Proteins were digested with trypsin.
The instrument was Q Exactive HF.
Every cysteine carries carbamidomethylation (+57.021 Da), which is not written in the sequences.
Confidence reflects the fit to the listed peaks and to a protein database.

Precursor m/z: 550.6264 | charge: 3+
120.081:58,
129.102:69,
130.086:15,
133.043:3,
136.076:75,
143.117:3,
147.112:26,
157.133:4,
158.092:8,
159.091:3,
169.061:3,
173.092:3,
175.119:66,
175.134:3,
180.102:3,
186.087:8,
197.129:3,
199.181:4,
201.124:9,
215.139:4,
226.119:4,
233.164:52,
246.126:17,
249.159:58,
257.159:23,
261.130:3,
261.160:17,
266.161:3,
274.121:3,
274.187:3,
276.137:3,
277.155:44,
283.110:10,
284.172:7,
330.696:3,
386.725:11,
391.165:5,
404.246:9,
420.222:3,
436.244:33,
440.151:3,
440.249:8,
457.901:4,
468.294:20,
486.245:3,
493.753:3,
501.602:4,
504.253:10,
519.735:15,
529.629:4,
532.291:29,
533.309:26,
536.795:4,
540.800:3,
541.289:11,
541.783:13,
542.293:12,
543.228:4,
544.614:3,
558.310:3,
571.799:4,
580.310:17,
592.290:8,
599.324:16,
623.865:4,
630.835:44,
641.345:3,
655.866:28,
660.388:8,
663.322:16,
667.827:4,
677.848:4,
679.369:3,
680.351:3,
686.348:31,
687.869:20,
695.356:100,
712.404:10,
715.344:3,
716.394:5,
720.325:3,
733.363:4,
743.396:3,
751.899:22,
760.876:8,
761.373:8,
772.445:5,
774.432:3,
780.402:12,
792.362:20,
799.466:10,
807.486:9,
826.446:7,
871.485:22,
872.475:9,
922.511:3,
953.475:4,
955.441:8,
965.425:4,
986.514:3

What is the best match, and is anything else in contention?
FLETSGKDLEAQRR
Match probability: 99%

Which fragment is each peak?
imm(F) (120.081), y1-NH3 (158.092), y1 (175.119), a2 (233.164), b2 (261.160), y6++ (386.725), y13+++ (501.602), y9++ (536.795), precursor-H2O+++ (544.614), y10-NH3++ (571.799), y10++ (580.310), y11++ (630.835), y5-H2O (641.345), y12-H2O++ (686.348), y12++ (695.356), y13++ (751.899), y6 (772.445)
Likely also present: YLIM(ox)KDPNKPM(ox)IR, charge 3, m/z 550.96; its peaks: b2 (277.155), y4 (532.291), y5 (660.388), y6 (774.432), y7 (871.485), y8 (986.514)